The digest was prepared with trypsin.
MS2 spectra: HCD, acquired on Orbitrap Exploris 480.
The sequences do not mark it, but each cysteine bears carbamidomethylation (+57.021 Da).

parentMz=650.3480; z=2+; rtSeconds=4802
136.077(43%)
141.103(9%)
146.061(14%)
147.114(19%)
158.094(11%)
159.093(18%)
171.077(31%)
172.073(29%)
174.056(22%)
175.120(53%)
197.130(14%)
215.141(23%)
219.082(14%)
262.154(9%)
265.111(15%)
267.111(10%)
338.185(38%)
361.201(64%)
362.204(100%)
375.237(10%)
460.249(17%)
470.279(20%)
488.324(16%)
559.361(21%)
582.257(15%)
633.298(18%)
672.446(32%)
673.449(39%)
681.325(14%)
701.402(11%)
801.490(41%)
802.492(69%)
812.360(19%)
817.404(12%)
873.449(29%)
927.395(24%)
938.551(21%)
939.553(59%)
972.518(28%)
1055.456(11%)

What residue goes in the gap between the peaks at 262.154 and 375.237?
The gap is 113.083, which matches leucine or isoleucine (L/I), residue mass 113.084.

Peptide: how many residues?
Number of residues: 11.

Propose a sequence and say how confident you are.
#1 GNW[+3.9949]HELAILSR 90%

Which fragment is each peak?
y1 (175.12); y7 (801.49); y6 (672.45); b2 (172.07); y5 (559.36); y8 (938.55); imm. W (159.09); y4 (488.32); y1-NH3 (158.09); y3 (375.24); y2 (262.15)

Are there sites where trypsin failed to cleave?
Zero.

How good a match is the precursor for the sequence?
With a calculated m/z of 650.3438, the error comes to +6.4 ppm.